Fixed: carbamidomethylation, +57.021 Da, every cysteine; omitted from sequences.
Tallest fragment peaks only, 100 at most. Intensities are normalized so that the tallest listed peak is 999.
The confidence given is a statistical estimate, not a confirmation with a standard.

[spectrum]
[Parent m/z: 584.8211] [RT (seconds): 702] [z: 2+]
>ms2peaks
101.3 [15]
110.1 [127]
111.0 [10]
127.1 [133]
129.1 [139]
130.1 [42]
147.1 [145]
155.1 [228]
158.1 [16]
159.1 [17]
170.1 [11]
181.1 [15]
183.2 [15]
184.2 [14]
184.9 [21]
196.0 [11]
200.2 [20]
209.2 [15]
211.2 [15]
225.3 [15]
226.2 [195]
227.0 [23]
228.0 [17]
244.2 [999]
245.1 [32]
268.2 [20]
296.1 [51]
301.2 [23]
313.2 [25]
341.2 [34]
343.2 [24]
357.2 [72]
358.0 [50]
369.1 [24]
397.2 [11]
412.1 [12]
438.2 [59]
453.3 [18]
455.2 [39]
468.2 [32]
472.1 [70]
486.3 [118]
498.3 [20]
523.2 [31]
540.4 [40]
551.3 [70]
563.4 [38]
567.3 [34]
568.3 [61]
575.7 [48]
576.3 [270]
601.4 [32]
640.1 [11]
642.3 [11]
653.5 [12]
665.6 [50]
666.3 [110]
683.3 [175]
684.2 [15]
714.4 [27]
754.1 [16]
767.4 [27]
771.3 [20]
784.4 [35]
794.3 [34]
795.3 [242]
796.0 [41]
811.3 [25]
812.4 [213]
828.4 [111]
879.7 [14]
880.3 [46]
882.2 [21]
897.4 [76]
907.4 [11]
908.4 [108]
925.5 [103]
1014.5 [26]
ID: DKLERADPPK [secure]
Modified residues: none | Calculated mass: 1167.6248 Da | Error: +2.4 ppm | Share of listed intensity explained: 57% | Backbone bonds with an ion: 6 of 9 | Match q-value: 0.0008
Explained peaks: [(244.2, "y2"), (795.3, "y7-NH3"), (812.4, "y7"), (226.2, "b2-H2O or y2-H2O"), (683.3, "y6"), (147.1, "y1"), (129.1, "y1-H2O"), (486.3, "b4"), (828.4, "b7"), (666.3, "y6-NH3"), (908.4, "b8-NH3"), (925.5, "y8 or b8"), (357.2, "b3"), (438.2, "y4-H2O"), (341.2, "y3"), (794.3, "y7-H2O"), (468.2, "b4-H2O"), (811.3, "b7-NH3"), (684.2, "y6 isotope"), (642.3, "b5")]

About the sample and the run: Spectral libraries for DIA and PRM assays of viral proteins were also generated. Proteolytic enzyme: trypsin. These spectra were measured on Orbitrap Fusion Lumos. Fragment m/z values are accurate only to about 0.5.